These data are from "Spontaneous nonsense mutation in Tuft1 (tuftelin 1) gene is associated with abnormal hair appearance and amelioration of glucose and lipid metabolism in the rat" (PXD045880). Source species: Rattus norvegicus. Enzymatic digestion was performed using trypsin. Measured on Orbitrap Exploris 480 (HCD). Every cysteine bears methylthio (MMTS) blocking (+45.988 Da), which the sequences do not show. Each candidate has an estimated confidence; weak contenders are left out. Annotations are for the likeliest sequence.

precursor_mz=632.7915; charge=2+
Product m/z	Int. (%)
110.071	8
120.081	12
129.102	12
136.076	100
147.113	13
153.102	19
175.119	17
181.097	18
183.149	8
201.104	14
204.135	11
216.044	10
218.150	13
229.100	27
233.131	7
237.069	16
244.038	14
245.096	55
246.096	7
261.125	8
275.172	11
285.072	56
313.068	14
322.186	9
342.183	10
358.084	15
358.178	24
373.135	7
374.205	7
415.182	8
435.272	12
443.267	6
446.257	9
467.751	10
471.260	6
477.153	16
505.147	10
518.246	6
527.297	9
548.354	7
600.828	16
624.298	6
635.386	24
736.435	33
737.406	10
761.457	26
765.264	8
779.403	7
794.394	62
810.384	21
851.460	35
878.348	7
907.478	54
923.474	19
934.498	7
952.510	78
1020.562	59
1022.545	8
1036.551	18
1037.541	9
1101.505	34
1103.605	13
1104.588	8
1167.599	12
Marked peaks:
imm F	120.08
imm Y	136.08
y1	175.12
a2	285.07
b2	313.07
y2	322.19
y3	435.27
y8-H2O++	467.75
y4	548.35
y5	635.39
y6	736.44
y7	851.46
y8-H2O	934.50
y8	952.51
y9	1101.51
Rank 1: YCTDTSIIFR
Match confidence: almost certain
Molecular formula: C55H85N13O17S2
Calculated monoisotopic mass: 1263.5628 Da
Error: +4.5 ppm
Share of listed intensity explained: 37%
Bond coverage: 9 of 9
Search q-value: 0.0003
Protein match: Xaa-Pro dipeptidase (Pepd, Q5I0D7)
Residues: 57-66
Taxon: Rattus norvegicus
Precursor neutral mass: 1263.568 Da